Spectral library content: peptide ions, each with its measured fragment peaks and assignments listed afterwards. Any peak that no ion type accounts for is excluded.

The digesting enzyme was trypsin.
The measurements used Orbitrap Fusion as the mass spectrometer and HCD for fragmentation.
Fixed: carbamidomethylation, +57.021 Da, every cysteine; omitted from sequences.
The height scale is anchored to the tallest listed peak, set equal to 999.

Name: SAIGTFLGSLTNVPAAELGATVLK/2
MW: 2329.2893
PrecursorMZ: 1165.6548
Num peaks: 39
201.122 51 int. SL
240.132 57 int. PAA
254.148 84 b3-H2O
260.195 93 y2
272.158 92 b3
288.132 141 int. GTF-H2O
306.143 65 int. GTF
311.169 67 b4-H2O
329.180 74 b4
369.175 77 int. PAAE
412.216 156 b5-H2O
419.226 101 int. IGTF
430.227 70 b5
460.309 146 y4
482.258 83 int. PAAEL
531.346 56 y5
549.298 65 a6
559.284 294 b6-H2O
577.295 139 b6
588.368 180 y6
672.368 135 b7-H2O
690.376 64 b7
701.452 119 y7
729.387 62 b8-H2O
816.421 86 b9-H2O
830.494 64 y8
901.524 71 y9
929.499 49 b10-H2O
1069.618 999 y11
1168.684 160 y12
1261.667 80 b13
1282.725 167 y13
1383.773 314 y14
1496.858 70 y15
1497.857 78 y15 isotope
1583.892 78 y16
1640.912 269 y17
1753.995 71 y18
1754.999 86 y18 isotope
Probability: 99%

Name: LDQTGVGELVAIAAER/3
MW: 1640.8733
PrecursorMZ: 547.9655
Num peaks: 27
143.117 113 int. VA-CO
157.132 236 int. AI-CO
158.091 56 y1-NH3
159.075 55 int. TG
171.112 128 int. VA
175.118 314 y1
185.127 172 int. AI
185.163 181 int. LV-CO
187.070 112 int. GE
201.122 374 a2
213.159 90 int. LV
215.137 140 int. EL-CO
229.117 156 b2
243.132 98 int. EL
300.153 80 int. GEL
304.160 95 y2
357.174 90 b3
375.196 358 y3
446.233 921 y4
559.316 722 y5
614.311 125 b6
630.353 999 y6
729.420 314 y7
782.364 142 b8-H2O
800.374 216 b8
895.447 85 b9-H2O
913.454 179 b9
Probability: 99%

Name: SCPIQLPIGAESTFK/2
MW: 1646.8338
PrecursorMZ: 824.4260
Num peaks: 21
147.112 173 y1
220.073 58 a2
242.148 135 int. IGA
248.068 276 b2
258.107 61 int. GAE
277.153 103 y2-NH3
294.179 83 y2
339.201 763 int. PIQ
345.120 57 b3
430.209 64 a4
452.284 185 int. PIQL
458.204 67 b4
468.243 80 int. PIGAE
482.258 93 y4
682.334 66 y6
739.358 174 y7
949.492 999 y9
1062.575 277 y10
1173.608 150 y11-NH3
1190.631 138 y11
1400.766 117 y13
Probability: 99%

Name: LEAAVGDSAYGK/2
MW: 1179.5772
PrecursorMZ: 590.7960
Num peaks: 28
129.102 287 y1-H2O
130.086 123 y1-NH3
136.076 332 immonium Y
143.082 94 int. AA
143.118 120 int. AV-CO
147.113 253 y1
159.077 68 int. SA
171.113 71 int. AV
201.087 66 int. EA
204.134 151 y2
215.139 941 a2
242.150 91 int. AAV
243.134 928 b2
272.125 105 int. EAA
314.172 520 b3
357.214 66 a4
367.198 273 y3
371.193 64 int. EAAV
385.209 193 b4
425.204 86 y9-H2O++
438.235 74 y4
525.268 195 y5
640.294 84 y6
697.316 917 y7
796.384 552 y8
867.421 387 y9
938.458 999 y10
1067.500 147 y11
Probability: 99%